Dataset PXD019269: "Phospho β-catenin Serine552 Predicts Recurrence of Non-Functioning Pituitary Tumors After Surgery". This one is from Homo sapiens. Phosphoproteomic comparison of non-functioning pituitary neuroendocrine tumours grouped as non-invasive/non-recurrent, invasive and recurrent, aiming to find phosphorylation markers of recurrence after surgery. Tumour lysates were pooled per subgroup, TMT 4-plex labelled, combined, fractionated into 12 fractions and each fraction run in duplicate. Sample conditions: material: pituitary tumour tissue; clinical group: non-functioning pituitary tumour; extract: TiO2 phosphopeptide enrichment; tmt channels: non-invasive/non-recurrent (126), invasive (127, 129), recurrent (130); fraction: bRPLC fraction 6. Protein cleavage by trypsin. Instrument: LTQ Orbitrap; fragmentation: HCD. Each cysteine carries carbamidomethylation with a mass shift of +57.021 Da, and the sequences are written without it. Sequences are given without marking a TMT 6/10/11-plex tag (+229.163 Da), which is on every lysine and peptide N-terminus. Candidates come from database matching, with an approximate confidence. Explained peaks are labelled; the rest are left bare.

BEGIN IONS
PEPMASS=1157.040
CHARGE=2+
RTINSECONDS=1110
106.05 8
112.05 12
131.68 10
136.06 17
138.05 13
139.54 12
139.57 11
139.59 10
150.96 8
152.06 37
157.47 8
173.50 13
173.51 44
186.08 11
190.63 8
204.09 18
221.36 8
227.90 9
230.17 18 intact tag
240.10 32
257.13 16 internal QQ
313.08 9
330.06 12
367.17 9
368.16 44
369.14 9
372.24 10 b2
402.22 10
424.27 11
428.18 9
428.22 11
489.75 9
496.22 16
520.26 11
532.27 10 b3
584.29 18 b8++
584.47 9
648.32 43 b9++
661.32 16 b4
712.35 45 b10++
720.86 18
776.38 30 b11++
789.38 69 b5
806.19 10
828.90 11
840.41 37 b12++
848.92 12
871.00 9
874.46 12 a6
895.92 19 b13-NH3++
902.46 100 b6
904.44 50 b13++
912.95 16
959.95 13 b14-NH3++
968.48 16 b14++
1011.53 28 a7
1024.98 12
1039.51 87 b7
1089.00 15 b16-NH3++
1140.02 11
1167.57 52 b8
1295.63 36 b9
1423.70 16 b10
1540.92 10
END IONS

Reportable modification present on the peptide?
No modifications to list.

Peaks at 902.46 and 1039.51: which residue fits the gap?
The difference is 137.05, which corresponds to histidine (H), residue mass 137.06.

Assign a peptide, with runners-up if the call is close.
AACEQLHQQQQQQQEET [very strong, 99%]

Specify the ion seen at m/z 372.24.
The identity of the m/z 372.24 peak is b2: the first 2 residues (AA), charge 1+.

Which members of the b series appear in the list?
b2, b3, b4, b5, b6, b7, b8, b9, b10, b11, b12, b13 and b14.